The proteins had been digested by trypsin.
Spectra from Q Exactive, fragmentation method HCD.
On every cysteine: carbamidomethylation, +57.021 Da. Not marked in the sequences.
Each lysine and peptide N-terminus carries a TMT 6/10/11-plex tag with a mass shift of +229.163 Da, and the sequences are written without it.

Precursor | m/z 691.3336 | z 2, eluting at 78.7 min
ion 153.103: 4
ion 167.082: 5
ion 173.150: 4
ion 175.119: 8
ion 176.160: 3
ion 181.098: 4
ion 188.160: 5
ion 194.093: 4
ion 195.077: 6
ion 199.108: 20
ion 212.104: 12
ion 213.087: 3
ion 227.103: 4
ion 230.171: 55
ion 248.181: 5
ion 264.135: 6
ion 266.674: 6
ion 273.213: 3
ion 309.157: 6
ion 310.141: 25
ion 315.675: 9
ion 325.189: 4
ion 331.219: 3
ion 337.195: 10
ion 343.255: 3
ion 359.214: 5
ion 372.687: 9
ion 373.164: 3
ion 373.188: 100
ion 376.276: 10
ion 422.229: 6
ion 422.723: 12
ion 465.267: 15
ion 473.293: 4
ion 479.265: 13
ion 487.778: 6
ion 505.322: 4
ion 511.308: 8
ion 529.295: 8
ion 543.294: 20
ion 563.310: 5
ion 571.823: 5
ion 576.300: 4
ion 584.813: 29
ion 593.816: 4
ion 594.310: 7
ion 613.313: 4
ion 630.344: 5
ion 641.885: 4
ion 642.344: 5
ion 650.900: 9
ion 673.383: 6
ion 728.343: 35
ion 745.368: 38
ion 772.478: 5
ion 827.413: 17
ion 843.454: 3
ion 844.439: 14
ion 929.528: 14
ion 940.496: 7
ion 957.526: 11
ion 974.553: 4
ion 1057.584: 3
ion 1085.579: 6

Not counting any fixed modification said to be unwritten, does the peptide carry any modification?
Yes. Reportable: phosphorylation on T8.

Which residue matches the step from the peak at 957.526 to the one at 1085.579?
It works out to 128.053, which fits glutamine (Q) (residue mass 128.059).

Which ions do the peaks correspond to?
199.108 -> y2-98; 230.171 -> whole tag; 331.219 -> a1; 359.214 -> b1; 373.188 -> b4^2; 422.723 -> b5^2; 479.265 -> b6^2; 543.294 -> b7^2; 584.813 -> b8-98^2; 613.313 -> b3-17; 630.344 -> b3; 642.344 -> precursor-98^2; 728.343 -> b4-17; 745.368 -> b4; 827.413 -> b5-17; 844.439 -> b5; 929.528 -> a6; 940.496 -> b6-17; 957.526 -> b6; 1057.584 -> a7; 1085.579 -> b7

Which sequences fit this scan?
ERDDVLQT(+79.97)P, 0.99

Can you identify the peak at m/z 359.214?
Ion: b1. m/z: 359.214. Corresponds to the first residue (E), charge 1+.

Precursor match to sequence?
Theoretical m/z 691.3317; mass error +2.7 ppm.

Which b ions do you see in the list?
b1, b3, b4, b5, b6 and b7.

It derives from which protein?
Ifngr2 protein (Ifngr2, Q63953), residues 324 to 332.